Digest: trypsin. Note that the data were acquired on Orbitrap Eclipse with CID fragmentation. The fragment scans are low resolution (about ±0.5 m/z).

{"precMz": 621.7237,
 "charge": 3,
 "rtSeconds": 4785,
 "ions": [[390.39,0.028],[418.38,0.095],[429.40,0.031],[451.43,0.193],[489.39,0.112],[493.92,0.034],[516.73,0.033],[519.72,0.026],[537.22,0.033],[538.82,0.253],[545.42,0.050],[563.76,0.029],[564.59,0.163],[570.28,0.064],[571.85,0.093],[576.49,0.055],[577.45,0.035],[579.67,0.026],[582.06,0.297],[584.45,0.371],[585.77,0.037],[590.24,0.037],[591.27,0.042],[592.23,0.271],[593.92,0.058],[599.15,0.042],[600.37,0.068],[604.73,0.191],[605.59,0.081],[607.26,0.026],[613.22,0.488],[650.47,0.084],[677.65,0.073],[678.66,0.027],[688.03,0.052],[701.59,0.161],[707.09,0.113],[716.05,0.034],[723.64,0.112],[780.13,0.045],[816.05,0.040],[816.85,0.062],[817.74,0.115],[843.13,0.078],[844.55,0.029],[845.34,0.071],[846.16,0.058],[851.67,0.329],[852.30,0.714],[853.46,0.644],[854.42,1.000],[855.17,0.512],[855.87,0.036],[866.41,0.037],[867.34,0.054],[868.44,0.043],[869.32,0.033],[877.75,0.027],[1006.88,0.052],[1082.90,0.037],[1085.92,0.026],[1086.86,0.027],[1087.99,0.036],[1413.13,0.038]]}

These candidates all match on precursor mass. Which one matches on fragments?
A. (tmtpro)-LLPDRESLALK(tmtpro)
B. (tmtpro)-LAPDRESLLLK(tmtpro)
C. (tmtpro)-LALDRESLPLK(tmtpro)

Candidate B. The b and y ion matches total 7 for A, 18 for B and 10 for C.

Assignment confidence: firm, 99%
Assignments: y7^2+ at 582.06, y1 at 451.43, y2 at 564.59, b4 at 701.59, b10^2+ at 707.09, b2 at 489.39, y10^2+ at 723.64, b1 at 418.38, b9^2+ at 650.47, y3 at 677.65, b8^2+ at 593.92, y9^2+ at 688.03, y6 at 1006.88, b10 at 1413.13, b6^2+ at 493.92, b5^2+ at 429.40, a1 at 390.39, y5 at 877.75, y3 isotope at 678.66